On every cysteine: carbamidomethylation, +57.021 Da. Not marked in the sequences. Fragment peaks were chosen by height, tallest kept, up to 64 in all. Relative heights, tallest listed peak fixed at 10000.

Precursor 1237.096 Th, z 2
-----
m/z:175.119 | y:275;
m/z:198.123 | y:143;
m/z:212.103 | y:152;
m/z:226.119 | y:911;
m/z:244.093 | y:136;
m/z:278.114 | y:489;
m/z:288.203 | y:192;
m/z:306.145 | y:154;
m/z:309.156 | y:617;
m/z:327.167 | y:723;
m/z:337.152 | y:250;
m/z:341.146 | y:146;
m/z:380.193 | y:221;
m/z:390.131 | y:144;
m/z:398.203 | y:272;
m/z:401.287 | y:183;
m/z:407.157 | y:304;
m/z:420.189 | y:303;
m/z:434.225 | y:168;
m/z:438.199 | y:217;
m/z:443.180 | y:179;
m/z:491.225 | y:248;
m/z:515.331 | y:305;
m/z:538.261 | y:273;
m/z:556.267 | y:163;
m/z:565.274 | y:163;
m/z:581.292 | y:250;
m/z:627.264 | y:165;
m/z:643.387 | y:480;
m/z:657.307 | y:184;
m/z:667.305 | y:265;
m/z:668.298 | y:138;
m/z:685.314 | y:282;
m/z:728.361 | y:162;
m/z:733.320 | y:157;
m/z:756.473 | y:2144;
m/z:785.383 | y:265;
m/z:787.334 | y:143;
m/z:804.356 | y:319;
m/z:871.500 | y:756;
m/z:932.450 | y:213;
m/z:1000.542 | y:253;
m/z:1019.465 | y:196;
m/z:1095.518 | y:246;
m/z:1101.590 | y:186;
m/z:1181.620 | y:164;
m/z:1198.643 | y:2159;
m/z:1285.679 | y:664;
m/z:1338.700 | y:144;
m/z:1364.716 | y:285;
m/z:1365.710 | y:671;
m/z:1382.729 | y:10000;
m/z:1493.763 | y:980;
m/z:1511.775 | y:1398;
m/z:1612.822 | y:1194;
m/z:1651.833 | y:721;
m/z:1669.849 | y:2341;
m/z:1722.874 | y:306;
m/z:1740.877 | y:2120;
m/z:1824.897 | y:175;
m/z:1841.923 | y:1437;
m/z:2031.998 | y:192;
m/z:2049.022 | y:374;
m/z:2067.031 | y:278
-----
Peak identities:
y1 +R 175.119
y2 +L 288.203
y3 +L 401.287
y4 +N 515.331
y5 +Q 643.387
y6 +I 756.473
y7 +D 871.500
y8 +E 1000.542
y9 +T 1101.590
y10 +P 1198.643
y11 +S 1285.679
y12 +P 1382.729
y13 +E 1511.775
y14 +T 1612.822
y15 +G 1669.849
y16 +A 1740.877
y17 +T 1841.923
y19 +PQ 2067.031
b2 +YN 278.114
b3 +E 407.157
b6 +PQT 733.320
b7 +A 804.356
y10-NH3 1181.620
y12-H2O 1364.716
y12-NH3 1365.710
y13-H2O 1493.763
y15-H2O 1651.833
y16-H2O 1722.874
y17-NH3 1824.897
y19-H2O 2049.022
b3-NH3 390.131
internal-PQ-CO 198.123
internal-PQ 226.119
internal-NE 244.093
internal-PQT-H2O 309.156
internal-PQT 327.167
internal-NEP 341.146
internal-PQTA 398.203
internal-PTED 443.180
internal-PSPTED 627.264
Ranked matches:
* YNEPQTAGTEPSPTEDIQNLLR | 0.99
PTMs: none
Chemical formula: C105H165N29O40
Intensity explained: 87%
Backbone bonds with an ion: 19 of 21
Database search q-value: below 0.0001
Measured neutral mass: 2472.177 Da
Order not shown by the fragments: Y1-N2, P4-Q5

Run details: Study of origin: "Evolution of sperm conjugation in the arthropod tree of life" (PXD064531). The sample: organism: Cuerna striata; material: spermatostyles (pooled from several males); extract: SDS-PAGE gel slice, in-gel tryptic digest; fraction: gel slice 3. Peptides were generated by digestion with trypsin. Mass spectrometer used: Orbitrap Fusion Lumos.